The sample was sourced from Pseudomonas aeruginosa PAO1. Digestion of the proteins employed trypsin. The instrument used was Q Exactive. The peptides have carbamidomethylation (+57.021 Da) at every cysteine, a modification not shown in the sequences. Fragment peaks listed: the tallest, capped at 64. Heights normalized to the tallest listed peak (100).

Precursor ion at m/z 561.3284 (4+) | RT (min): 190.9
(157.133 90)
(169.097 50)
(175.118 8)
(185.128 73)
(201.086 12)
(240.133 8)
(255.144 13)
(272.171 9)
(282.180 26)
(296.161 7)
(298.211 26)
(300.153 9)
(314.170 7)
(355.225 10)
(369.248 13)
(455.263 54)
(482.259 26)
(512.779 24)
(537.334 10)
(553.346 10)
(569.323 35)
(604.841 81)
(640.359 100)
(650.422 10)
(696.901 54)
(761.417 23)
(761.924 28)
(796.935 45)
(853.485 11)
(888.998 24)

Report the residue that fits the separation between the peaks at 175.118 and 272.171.
A gap of 97.053 fits proline (P), residue mass 97.053.

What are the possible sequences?
* ALLAPALAEIAALDAERPALPR: 99%

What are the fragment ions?
640.359 -> y12(2+) | 157.133 -> a2 | 604.841 -> y11(2+) | 185.128 -> b2 | 455.263 -> y8(2+) | 696.901 -> y13(2+) | 169.097 -> int AP | 796.935 -> y15(2+) | 569.323 -> y10(2+) | 761.924 -> y14(2+) M+1 | 482.259 -> int PALAE | 298.211 -> b3 | 282.180 -> int LAP | 512.779 -> y9(2+) | 888.998 -> y17(2+) | 761.417 -> y14(2+) | 255.144 -> y2-17 | 369.248 -> b4 | 201.086 -> int AE | 853.485 -> y16(2+) | 355.225 -> y6(2+) | 553.346 -> y5 | 650.422 -> b7 | 537.334 -> b6 | 272.171 -> y2 | 300.153 -> int ALD | 175.118 -> y1 | 240.133 -> int APA | 314.170 -> int LAE | 296.161 -> int LAE-18

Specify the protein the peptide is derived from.
Homoserine kinase (thrB, P29364), residues 164 to 185.

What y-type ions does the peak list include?
y1, y2, y5, y6, y8, y9, y10, y11, y12, y13, y14, y15, y16 and y17.

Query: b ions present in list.
b2, b3, b4, b6 and b7.

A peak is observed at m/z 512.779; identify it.
The peak at m/z 512.779 is the ion y9(2+), which here means the last 9 residues (DAERPALPR), charge 2+.